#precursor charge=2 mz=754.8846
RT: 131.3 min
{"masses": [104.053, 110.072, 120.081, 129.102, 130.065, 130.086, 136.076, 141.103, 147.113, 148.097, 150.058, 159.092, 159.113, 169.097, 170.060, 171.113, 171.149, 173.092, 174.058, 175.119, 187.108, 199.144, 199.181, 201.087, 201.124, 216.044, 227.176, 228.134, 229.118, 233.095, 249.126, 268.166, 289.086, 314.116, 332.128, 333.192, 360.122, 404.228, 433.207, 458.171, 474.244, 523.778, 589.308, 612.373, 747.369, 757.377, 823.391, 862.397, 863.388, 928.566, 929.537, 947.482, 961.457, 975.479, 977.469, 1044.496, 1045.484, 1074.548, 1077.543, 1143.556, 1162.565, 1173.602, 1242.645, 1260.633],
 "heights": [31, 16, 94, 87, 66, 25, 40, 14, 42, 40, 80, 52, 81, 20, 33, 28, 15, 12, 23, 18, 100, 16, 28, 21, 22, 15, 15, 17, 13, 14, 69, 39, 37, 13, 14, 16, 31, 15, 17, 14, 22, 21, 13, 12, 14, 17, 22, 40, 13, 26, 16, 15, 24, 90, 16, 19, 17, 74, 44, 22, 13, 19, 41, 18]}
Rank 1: LGFDEGKDIVVSVM
Conf.: 99%
Modified residues: none
Calculated mass: 1507.7592 Da
Explained intensity: 32%
Bond coverage: 9 of 13
Precursor neutral mass: 1507.755 Da
Stretches of unproven order: L1-G2, F3-D4, E5-K7
Ion assignments: imm(F) at 120.08; b9 at 975.48; y1 at 150.06; b10 at 1074.55; y2 at 249.13; b12-H2O at 1242.65; b8 at 862.40; imm(M) at 104.05; b2 at 171.11; b11 at 1173.60; b12 at 1260.63; b4 at 433.21; a9 at 947.48; b7 at 747.37

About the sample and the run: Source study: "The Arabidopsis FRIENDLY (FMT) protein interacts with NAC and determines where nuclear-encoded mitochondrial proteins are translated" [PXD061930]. Sample source (organism): Arabidopsis thaliana. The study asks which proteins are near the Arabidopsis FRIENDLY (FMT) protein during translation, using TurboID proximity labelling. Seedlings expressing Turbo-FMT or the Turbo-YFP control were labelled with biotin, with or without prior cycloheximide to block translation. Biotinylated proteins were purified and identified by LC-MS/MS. The sample: material: seedlings; time: 8 days growth, 6 h biotin labelling; medium: liquid medium; extract: streptavidin-purified biotinylated proteins, on-bead trypsin digest. The peptides result from digestion with trypsin. The instrument was Q Exactive Plus.